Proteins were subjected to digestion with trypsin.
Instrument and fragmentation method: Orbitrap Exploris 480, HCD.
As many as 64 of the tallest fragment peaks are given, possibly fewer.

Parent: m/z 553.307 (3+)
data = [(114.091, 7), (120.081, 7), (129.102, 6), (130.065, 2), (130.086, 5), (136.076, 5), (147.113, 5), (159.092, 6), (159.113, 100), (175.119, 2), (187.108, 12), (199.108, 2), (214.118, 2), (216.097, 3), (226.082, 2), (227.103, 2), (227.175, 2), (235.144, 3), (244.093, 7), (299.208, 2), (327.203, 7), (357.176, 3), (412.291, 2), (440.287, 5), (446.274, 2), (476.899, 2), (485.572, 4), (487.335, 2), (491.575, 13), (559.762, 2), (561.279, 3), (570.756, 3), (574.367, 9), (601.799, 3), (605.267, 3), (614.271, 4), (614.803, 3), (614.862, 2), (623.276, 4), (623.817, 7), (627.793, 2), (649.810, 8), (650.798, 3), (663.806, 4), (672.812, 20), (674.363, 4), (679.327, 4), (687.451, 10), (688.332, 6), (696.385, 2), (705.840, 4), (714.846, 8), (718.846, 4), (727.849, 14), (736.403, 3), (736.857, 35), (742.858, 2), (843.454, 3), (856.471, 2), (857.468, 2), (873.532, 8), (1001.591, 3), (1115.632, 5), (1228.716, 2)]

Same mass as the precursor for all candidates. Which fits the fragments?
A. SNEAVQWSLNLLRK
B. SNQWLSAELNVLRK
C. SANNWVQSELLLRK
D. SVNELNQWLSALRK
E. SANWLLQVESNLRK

Option D: SVNELNQWLSALRK. b and y ions matched in the spectrum: 1 for A, 1 for B, 1 for C, 11 for D and 1 for E.

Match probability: 99%
Annotated peaks: 129.102 (y_1-H2O); 130.086 (y_1-NH3); 147.113 (y_1); 159.092 (imm(W)); 159.113 (a_2); 187.108 (b_2); 214.118 (int(VN)); 216.097 (int(NE-CO)); 226.082 (int(NE-H2O)); 244.093 (int(NE)); 357.176 (int(NEL)); 487.335 (y_4); 574.367 (y_5); 614.862 (y_10(2+)); 687.451 (y_6); 736.403 (y_12(2+)); 873.532 (y_7); 1001.591 (y_8); 1115.632 (y_9); 1228.716 (y_10)